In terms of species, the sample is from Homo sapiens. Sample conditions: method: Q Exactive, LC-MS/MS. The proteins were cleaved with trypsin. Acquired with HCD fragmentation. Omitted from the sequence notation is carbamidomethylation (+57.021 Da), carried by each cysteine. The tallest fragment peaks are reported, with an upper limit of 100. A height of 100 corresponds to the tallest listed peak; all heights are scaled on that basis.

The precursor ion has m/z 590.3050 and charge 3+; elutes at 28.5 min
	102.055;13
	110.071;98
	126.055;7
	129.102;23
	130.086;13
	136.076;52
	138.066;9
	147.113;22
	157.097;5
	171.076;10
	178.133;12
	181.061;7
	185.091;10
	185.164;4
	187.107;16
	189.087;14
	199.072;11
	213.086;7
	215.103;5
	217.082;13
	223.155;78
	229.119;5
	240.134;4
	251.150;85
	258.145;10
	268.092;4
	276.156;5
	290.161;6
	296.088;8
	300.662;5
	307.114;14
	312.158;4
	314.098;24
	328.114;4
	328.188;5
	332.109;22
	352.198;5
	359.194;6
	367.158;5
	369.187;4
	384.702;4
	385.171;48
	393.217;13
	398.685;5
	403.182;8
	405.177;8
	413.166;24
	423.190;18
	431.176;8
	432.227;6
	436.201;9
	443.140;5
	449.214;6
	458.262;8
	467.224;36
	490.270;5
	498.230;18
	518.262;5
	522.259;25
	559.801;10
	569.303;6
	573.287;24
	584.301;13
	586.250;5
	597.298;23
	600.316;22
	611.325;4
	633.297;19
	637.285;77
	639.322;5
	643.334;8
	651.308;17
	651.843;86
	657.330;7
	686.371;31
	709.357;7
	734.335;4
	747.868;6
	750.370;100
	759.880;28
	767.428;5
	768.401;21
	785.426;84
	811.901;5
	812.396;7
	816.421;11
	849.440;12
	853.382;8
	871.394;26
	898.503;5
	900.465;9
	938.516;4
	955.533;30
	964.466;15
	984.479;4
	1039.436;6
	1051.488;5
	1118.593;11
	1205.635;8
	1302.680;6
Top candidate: HLTDPSYGIPREQQK (99%)
Chemical formula: C77H121N23O25; Calculated monoisotopic mass: 1767.8904 Da; Intensity explained: 55%; Bond coverage: 11 of 14; Source protein: DNA-directed RNA polymerase I subunit RPA2 (POLR1B, Q9H9Y6); Residues: 18-32; Organism: Homo sapiens; Measured neutral mass: 1767.893 Da
Ions assigned: 102.055 is imm E, 110.071 is imm H, 129.102 is y1-H2O, 130.086 is y1-NH3, 136.076 is imm Y, 147.113 is y1, 157.097 is internal-PS-CO, 185.091 is internal-PS, 213.086 is internal-DP, 223.155 is a2, 251.150 is b2, 258.145 is y2-NH3, 352.198 is b3, 384.702 is y6-NH3++, 393.217 is y6++, 398.685 is b7-H2O++, 405.177 is internal-PSYG, 436.201 is b8++, 449.214 is b4-H2O, 467.224 is b4, 518.262 is internal-PSYGI, 559.801 is y9++, 584.301 is parent-H2O+++, 633.297 is b6-H2O, 639.322 is internal-PREQQ, 643.334 is y11-NH3++, 651.308 is b6, 651.843 is y11++, 709.357 is y12++, 747.868 is b13++, 759.880 is y13++, 768.401 is y6-NH3, 785.426 is y6, 811.901 is b14++, 812.396 is b14++ isotope, 816.421 is y14++, 853.382 is b8-H2O, 871.394 is b8, 898.503 is y7, 955.533 is y8, 984.479 is b9, 1118.593 is y9, 1205.635 is y10, 1302.680 is y11
Looks chimeric with: ESDVIDVM(+15.99)EK, charge 2, m/z 590.77; its peaks: 217.082 is b2, 276.156 is y2, 332.109 is b3, 423.190 is y3, 431.176 is b4, 522.259 is y4, 637.285 is y5, 750.370 is y6, 849.440 is y7, 964.466 is y8